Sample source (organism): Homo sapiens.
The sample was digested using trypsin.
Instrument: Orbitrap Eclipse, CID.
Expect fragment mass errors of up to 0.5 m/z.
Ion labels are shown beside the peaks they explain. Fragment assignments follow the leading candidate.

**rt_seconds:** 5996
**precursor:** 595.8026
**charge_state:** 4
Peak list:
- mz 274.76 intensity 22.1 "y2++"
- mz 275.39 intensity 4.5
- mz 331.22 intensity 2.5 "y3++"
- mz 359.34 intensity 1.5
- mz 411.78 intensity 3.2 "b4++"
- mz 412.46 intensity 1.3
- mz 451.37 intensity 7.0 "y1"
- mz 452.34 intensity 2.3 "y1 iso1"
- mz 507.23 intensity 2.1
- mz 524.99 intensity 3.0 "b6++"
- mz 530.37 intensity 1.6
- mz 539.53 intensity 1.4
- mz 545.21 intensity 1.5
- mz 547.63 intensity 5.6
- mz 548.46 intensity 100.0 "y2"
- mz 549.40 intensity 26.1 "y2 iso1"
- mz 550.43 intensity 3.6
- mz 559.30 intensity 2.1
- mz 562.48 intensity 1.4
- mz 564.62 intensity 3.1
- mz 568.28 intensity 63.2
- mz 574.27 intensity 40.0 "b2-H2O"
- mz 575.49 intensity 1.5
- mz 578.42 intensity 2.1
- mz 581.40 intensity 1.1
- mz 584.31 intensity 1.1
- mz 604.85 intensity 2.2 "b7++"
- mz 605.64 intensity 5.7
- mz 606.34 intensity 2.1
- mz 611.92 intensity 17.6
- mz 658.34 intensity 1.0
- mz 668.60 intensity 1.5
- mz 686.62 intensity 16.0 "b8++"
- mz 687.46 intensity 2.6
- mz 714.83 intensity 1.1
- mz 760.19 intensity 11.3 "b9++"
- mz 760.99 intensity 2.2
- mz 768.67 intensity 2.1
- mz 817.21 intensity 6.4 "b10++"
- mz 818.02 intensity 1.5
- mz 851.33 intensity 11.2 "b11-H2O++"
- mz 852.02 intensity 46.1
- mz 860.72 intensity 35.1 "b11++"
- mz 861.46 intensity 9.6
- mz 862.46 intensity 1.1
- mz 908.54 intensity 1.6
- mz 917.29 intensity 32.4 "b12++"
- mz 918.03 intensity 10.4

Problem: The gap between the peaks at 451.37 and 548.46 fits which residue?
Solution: For a gap of 97.09, the match is proline (P), with residue mass 97.05.

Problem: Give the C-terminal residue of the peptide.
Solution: K (lysine).

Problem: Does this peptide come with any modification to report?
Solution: Yes. To be listed: a TMTpro tag on the N-terminus, carbamidomethylation on C7 and a TMTpro tag on K14.

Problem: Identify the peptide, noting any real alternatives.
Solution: [+304.2071]-RMDDPEC[+57.0215]YFNSLPK[+304.2071] (confident, 99%)

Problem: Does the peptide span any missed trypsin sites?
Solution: Total missed: 1 (after R1).